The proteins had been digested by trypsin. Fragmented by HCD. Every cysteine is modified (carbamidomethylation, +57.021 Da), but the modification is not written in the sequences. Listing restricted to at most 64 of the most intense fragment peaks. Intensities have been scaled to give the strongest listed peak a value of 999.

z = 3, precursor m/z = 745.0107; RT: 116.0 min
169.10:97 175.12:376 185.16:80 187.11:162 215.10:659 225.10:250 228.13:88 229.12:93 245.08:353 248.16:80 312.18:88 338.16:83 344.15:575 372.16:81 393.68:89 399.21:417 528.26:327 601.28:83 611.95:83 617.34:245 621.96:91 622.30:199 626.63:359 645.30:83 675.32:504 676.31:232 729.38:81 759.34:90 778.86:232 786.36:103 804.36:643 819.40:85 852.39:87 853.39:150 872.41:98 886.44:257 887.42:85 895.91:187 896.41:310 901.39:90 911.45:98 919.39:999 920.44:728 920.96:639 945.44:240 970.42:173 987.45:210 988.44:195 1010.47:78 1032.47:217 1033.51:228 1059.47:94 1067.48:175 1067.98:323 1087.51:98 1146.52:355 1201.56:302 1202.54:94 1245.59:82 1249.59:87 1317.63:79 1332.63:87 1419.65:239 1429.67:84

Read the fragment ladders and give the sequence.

Given a precursor m/z of 745.0107 and a charge of 3+, the neutral mass equals 2232.010 Da.

y ladder, starting at 19.018 for water plus a proton, read from the C-terminus:
y1 175.12: +156.10 = R
y2 312.18: +137.06 = H
y3 399.21: +87.03 = S
y4 528.26: +129.05 = E
y5 675.32: +147.06 = F
y6 804.36: +129.04 = E
y7 919.39: +115.03 = D
y8 1032.47: +113.08 = L/I
y9 1146.52: +114.05 = N
y10 1245.59: +99.07 = V
y11 1332.63: +87.04 = S
y12 1419.65: +87.02 = S
The last y ion falls 813.37 short of MH+, which corresponds to a gap (residues unknown)

With a proton (1.007) as the starting point, the b ladder from the N-terminus reads:
b2 215.10: +214.09 = a gap that could be D + V
b3 344.15: +129.05 = E
b(n) 901.39: +557.24 = a gap (residues unknown)
b(n) 1087.51: +186.12 = a gap that could be S + V
b(n) 1201.56: +114.05 = N
b(n) 1429.67: +228.11 = a gap that could be D + L/I, or E + V, or M + P

From b 344.15, y 1419.65 and the neutral mass: 470.22 = a gap (residues unknown)

The steps fix <214.09>E<470.22>SSVNLDEFESHR, where a mass stands for residues that they leave open. Read L as L or I.

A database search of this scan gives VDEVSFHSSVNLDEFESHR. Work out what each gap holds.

Gap 214.09 -> VD (214.095)
Gap 470.22 -> VSFH (470.228)
Calculated mass 2232.008 Da; observed 2232.010 Da.

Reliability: 99%
Peak annotations:
| m/z | ion |
|---|---|
| 175.12 | y1 |
| 312.18 | y2 |
| 399.21 | y3 |
| 528.26 | y4 |
| 675.32 | y5 |
| 338.16 | y5++ |
| 804.36 | y6 |
| 919.39 | y7 |
| 1032.47 | y8 |
| 1146.52 | y9 |
| 1245.59 | y10 |
| 1332.63 | y11 |
| 1419.65 | y12 |
| 778.86 | y13++ |
| 852.39 | y14++ |
| 895.91 | y15++ |
| 945.44 | y16++ |
| 1067.48 | y18++ |
| 215.10 | b2 |
| 344.15 | b3 |
| 901.39 | b8 |
| 988.44 | b9 |
| 1087.51 | b10 |
| 1201.56 | b11 |
| 601.28 | b11++ |
| 1429.67 | b13 |
| 853.39 | b15++ |
| 786.36 | y6-H2O |
| 393.68 | y6-H2O++ |
| 970.42 | b9-H2O |
| 187.11 | a2 |
| 225.10 | internal-HS |
| 228.13 | internal-NL |
| 229.12 | internal-EV |
| 245.08 | internal-DE |
| 372.16 | internal-SFH |
| 896.41 | y15++ isotope |
| 1067.98 | y18++ isotope |